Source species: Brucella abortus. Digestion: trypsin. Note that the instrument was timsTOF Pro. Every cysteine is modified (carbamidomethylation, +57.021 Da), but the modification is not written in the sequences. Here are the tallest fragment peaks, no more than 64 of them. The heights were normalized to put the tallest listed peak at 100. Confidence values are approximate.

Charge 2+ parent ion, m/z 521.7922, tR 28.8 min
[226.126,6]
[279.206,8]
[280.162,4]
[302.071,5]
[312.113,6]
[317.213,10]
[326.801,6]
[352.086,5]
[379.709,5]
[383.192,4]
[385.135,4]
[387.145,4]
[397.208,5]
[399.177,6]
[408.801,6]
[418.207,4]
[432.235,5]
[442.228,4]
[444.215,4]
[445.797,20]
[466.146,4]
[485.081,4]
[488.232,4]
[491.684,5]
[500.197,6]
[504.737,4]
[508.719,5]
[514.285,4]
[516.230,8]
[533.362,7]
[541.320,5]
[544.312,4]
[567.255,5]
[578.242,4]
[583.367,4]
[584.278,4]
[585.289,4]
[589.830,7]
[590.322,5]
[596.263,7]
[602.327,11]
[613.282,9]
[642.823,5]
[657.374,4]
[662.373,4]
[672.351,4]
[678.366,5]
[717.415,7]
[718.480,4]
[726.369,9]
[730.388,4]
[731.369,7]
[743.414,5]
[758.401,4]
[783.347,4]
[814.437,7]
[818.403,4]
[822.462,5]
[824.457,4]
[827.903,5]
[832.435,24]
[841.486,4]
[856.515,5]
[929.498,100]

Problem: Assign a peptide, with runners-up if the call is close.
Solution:
* LPDGETLIGK - 99%

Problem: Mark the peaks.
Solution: 929.498 y9, 832.435 y8, 317.213 y3, 726.369 b7, 613.282 b6, 717.415 y7, 814.437 y8-H2O, 500.197 int(PDGET), 585.289 a6, 383.192 b4

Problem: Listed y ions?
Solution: y3, y7, y8 and y9.

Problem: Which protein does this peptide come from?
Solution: mannose-1-phosphate guanylyltransferase (BruAb2_0834, Q577F7), residues 31 to 40.